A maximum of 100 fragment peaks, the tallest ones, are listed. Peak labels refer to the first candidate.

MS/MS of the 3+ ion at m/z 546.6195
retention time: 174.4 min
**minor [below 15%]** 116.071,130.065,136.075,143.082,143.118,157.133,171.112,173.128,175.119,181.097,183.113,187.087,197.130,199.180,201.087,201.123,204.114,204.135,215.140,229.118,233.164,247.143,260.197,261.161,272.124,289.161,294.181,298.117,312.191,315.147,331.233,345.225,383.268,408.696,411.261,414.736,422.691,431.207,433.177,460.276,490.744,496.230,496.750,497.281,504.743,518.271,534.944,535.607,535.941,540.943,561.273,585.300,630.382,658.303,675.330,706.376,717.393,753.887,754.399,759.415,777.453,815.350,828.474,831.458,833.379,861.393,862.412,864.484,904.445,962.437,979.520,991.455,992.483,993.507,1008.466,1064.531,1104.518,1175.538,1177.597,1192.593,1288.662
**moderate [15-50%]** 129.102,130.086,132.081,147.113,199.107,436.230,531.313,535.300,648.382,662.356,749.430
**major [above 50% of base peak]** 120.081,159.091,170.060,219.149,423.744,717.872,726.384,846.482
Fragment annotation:
ion	m/z
Imm-F	120.081
y1-H2O	129.102
y1-NH3	130.086
y1	147.113
Imm-W	159.091
y2	260.197
internal AEA	272.124
b2-NH3	298.117
b2	315.147
y3	331.233
b6-NH3(2+)	422.691
b6(2+)	431.207
y4	460.276
b7-NH3(2+)	496.230
b7(2+)	504.743
y5	531.313
precursor-NH3(3+)	540.943
y6	630.382
y11(2+)	662.356
y12-NH3(2+)	717.872
y12(2+)	726.384
y7	777.453
b6	861.393
b7	1008.466
Ranking: {"WQNRFEFVAEAIK": "99%"}
Modified residues: none; Calculated monoisotopic mass: 1636.8362 Da; Explained intensity: 37%; Observed mass: 1636.837 Da

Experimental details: Sample conditions: organism: Synechococcus; treatment: uninfected. The digestion used trypsin. The instrument was Q Exactive, and the fragmentation method was HCD.